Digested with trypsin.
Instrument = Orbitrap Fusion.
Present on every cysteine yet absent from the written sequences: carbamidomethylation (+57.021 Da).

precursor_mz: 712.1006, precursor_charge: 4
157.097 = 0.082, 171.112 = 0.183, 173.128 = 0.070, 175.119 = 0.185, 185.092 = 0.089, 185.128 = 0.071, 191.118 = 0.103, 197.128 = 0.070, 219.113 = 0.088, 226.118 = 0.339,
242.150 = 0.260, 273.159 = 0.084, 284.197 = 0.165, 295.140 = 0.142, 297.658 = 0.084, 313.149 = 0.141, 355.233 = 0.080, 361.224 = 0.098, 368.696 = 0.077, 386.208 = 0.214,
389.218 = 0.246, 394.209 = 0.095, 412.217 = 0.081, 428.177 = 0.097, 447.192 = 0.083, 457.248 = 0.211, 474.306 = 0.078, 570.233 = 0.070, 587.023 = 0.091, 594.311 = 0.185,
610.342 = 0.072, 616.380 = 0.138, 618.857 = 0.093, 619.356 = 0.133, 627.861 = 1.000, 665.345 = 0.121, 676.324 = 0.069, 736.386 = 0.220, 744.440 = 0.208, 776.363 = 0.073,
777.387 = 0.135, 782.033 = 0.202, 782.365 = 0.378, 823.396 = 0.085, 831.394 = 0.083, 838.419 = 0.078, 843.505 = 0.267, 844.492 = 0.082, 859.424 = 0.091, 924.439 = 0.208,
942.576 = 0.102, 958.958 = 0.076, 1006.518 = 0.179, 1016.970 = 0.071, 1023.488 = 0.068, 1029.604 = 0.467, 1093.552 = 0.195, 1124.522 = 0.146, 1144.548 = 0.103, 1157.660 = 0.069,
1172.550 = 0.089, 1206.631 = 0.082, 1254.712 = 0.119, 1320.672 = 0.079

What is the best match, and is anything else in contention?
* IGIAFPSQDAEGAHMNLSGGGVAAHAPNR (99%)

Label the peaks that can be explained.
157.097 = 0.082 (?), 171.112 = 0.183 (b(2)), 173.128 = 0.070 (?), 175.119 = 0.185 (y(1)), 185.092 = 0.089 (?), 185.128 = 0.071 (?), 191.118 = 0.103 (?), 197.128 = 0.070 (?), 219.113 = 0.088 (?), 226.118 = 0.339 (?),
242.150 = 0.260 (internal GIA), 273.159 = 0.084 (?), 284.197 = 0.165 (b(3)), 295.140 = 0.142 (internal PSQ-H2O), 297.658 = 0.084 (y(5)²⁺), 313.149 = 0.141 (internal PSQ), 355.233 = 0.080 (b(4)), 361.224 = 0.098 (?), 368.696 = 0.077 (y(7)²⁺), 386.208 = 0.214 (?),
389.218 = 0.246 (internal GIAF), 394.209 = 0.095 (?), 412.217 = 0.081 (?), 428.177 = 0.097 (internal PSQD), 447.192 = 0.083 (?), 457.248 = 0.211 (y(4)), 474.306 = 0.078 (?), 570.233 = 0.070 (?), 587.023 = 0.091 (?), 594.311 = 0.185 (y(5)),
610.342 = 0.072 (?), 616.380 = 0.138 (?), 618.857 = 0.093 (?), 619.356 = 0.133 (?), 627.861 = 1.000 (?), 665.345 = 0.121 (y(6)), 676.324 = 0.069 (?), 736.386 = 0.220 (y(7)), 744.440 = 0.208 (?), 776.363 = 0.073 (?),
777.387 = 0.135 (?), 782.033 = 0.202 (y(24)³⁺), 782.365 = 0.378 (y(24)³⁺+i), 823.396 = 0.085 (?), 831.394 = 0.083 (?), 838.419 = 0.078 (?), 843.505 = 0.267 (?), 844.492 = 0.082 (?), 859.424 = 0.091 (?), 924.439 = 0.208 (?),
942.576 = 0.102 (?), 958.958 = 0.076 (y(20)²⁺), 1006.518 = 0.179 (y(11)), 1016.970 = 0.071 (?), 1023.488 = 0.068 (?), 1029.604 = 0.467 (?), 1093.552 = 0.195 (y(12)), 1124.522 = 0.146 (?), 1144.548 = 0.103 (?), 1157.660 = 0.069 (?),
1172.550 = 0.089 (y(24)²⁺), 1206.631 = 0.082 (y(13)), 1254.712 = 0.119 (?), 1320.672 = 0.079 (y(14))
Further peaks fit a co-eluting peptide: AVPQSVVQTINIR [z=2] - 616.380 is y(5), 744.440 is y(6), 843.505 is y(7), 942.576 is y(8), 1029.604 is y(9), 1157.660 is y(10), 1254.712 is y(11)